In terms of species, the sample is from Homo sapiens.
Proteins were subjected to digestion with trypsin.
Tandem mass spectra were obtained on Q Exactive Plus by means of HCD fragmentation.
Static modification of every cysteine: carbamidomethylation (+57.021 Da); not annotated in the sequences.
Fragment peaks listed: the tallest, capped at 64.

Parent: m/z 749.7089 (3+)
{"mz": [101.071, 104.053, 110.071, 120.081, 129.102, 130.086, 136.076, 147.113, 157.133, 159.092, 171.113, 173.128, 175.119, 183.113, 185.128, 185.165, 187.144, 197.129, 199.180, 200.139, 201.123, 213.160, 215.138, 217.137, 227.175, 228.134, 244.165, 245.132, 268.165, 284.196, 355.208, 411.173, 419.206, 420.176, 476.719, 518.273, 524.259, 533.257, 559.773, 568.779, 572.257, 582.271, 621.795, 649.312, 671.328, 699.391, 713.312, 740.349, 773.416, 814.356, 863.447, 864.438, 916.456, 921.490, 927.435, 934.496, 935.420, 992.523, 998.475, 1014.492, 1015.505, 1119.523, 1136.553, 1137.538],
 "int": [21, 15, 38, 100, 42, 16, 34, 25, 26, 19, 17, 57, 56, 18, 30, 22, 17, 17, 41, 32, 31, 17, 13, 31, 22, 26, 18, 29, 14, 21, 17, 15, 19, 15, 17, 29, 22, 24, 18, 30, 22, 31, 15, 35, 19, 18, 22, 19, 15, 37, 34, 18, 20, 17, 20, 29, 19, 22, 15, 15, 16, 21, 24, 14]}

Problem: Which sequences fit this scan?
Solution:
  QNEQMHALLAIALTMYPM[+15.9949]R (prob. 99%)

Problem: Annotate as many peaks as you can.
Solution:
101.071	a1
104.053	imm. M
110.071	imm. H
136.076	imm. Y
175.119	y1
355.208	y3-CH4SO
411.173	b7-H2O++
419.206	y3
420.176	b7++
476.719	b8++
518.273	y4-CH4SO
524.259	b9-H2O++
533.257	b9++
559.773	b10-H2O++
568.779	b10++
582.271	y4
649.312	y5-CH4SO
713.312	y5
814.356	y6
863.447	y7-CH4SO
927.435	y7
998.475	y8
1119.523	b10-NH3
1136.553	b10